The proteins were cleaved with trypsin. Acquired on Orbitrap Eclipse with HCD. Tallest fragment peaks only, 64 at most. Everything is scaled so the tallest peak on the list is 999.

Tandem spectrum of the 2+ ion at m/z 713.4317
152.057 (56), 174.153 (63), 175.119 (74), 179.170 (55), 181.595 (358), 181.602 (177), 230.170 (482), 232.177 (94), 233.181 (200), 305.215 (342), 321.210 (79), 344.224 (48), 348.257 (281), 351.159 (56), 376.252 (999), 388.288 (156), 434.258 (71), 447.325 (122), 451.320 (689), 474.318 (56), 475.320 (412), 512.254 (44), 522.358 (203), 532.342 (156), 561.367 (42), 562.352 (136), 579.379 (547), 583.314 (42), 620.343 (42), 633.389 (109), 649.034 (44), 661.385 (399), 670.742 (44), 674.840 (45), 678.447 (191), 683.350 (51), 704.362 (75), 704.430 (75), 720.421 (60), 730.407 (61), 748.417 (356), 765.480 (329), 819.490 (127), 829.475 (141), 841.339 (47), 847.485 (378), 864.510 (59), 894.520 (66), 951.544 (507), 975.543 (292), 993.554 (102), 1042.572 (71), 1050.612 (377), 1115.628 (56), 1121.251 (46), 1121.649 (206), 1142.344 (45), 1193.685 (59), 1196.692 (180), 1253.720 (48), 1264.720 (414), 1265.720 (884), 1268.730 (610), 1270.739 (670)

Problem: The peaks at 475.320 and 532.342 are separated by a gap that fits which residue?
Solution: Spacing 57.022 -> glycine (G), residue mass 57.021.

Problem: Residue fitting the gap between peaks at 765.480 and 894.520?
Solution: With a residue mass of 129.043, glutamate (E) matches the gap of 129.040.

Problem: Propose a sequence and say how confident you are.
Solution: [TMTpro]-AVGESVQK[TMTpro] (confident)

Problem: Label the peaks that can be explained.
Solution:
- 451.320: y1
- 579.379: y2
- 678.447: y3
- 765.480: y4
- 894.520: y5
- 951.544: y6
- 1050.612: y7
- 376.252: b1
- 475.320: b2
- 532.342: b3
- 661.385: b4
- 748.417: b5
- 847.485: b6
- 975.543: b7
- 561.367: y2-H2O
- 562.352: y2-NH3
- 730.407: b5-H2O
- 829.475: b6-H2O
- 348.257: a1
- 447.325: a2
- 633.389: a4
- 720.421: a5
- 819.490: a6
- 704.430: p-H2O++
- 305.215: whole tag